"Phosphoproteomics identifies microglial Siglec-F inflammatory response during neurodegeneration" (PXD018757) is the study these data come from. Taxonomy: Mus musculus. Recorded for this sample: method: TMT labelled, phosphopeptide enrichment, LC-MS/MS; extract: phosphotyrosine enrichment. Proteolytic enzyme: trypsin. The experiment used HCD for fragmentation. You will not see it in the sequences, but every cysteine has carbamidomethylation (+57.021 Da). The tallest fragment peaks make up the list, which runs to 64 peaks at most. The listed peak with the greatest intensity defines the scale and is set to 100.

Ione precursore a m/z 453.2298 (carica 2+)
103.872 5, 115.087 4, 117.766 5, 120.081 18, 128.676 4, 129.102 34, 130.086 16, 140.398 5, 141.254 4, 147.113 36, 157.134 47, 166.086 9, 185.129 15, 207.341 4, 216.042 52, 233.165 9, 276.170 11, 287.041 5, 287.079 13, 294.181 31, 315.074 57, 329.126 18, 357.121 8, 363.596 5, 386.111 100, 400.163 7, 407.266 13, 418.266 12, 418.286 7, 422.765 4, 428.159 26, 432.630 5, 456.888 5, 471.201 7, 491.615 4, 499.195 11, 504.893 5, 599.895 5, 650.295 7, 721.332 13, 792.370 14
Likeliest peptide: IAAY[Phospho]LFK (0.99)
Precursor error: -1.0 ppm | Matched intensity: 68% | Backbone bonds with an ion: 6 of 6 | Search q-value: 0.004
Assigned peaks:
  386.111 int(AAY[Phospho])
  216.042 imm(Y(ph))
  157.134 a2
  147.113 y1
  129.102 y1-H2O
  294.181 y2
  428.159 int(AY[Phospho]L)
  120.081 imm(F)
  130.086 y1-NH3
  185.129 b2
  792.370 y6
  407.266 y3
  721.332 y5
  499.195 b4
  276.170 y2-H2O
  650.295 y4
  471.201 a4